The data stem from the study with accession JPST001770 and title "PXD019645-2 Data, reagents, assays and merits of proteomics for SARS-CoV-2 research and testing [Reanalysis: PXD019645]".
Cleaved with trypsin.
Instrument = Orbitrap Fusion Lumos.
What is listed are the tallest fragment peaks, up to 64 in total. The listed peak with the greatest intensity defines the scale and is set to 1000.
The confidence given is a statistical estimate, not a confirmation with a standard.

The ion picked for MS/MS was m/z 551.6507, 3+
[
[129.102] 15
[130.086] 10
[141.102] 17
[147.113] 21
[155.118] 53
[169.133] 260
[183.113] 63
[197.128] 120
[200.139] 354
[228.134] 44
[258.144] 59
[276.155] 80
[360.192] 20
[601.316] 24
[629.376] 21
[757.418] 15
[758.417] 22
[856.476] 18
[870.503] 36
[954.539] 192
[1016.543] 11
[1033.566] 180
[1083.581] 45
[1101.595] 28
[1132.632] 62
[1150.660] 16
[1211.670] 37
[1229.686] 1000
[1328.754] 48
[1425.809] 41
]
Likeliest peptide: NLPVPVYLRPLDEK
Confidence: 0.99
Close rivals: none found
Mods: none
Error: +0.3 ppm
Intensity explained: 84%
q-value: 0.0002
Order not fixed by the main ion series: N1-L2, P10-D12
Fragment ions:
[
[129.102] 15 "y1-H2O"
[130.086] 10 "y1-NH3"
[141.102] 17 "?"
[147.113] 21 "y1"
[155.118] 53 "?"
[169.133] 260 "internal PV-CO"
[183.113] 63 "?"
[197.128] 120 "internal PV"
[200.139] 354 "a2"
[228.134] 44 "b2"
[258.144] 59 "y2-H2O"
[276.155] 80 "y2"
[360.192] 20 "internal PVY"
[601.316] 24 "y5"
[629.376] 21 "internal PVYLR"
[757.418] 15 "y6"
[758.417] 22 "?"
[856.476] 18 "?"
[870.503] 36 "y7"
[954.539] 192 "?"
[1016.543] 11 "y8-NH3"
[1033.566] 180 "y8"
[1083.581] 45 "?"
[1101.595] 28 "?"
[1132.632] 62 "y9"
[1150.660] 16 "?"
[1211.670] 37 "y10-H2O"
[1229.686] 1000 "y10"
[1328.754] 48 "y11"
[1425.809] 41 "y12"
]